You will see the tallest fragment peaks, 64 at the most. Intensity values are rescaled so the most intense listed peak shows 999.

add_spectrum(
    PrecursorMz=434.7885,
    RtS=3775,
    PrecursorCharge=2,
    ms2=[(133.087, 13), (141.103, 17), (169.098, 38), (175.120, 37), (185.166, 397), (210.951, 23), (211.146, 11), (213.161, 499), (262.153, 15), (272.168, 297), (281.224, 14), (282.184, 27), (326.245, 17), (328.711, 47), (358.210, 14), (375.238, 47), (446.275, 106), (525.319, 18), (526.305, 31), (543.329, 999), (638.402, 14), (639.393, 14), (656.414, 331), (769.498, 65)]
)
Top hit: VLLPALSR
Posterior probability: 0.80
Close rivals: VILPALSR (confidence 0.20)
Observed mass: 867.562 Da
Identified fragments under the best match: 141.103: int PA-CO, 169.098: int PA, 175.120: y_1, 185.166: a_2, 211.146: int LP, 213.161: b_2, 262.153: y_2, 272.168: y_5++, 282.184: int LPA, 326.245: b_3, 328.711: y_6++, 358.210: y_3-NH3, 375.238: y_3, 446.275: y_4, 525.319: y_5-H2O, 526.305: y_5-NH3, 543.329: y_5, 638.402: y_6-H2O, 639.393: y_6-NH3, 656.414: y_6, 769.498: y_7

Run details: The analysed material came from Homo sapiens. Enzymatic digestion was performed using trypsin. Fragmentation used: HCD.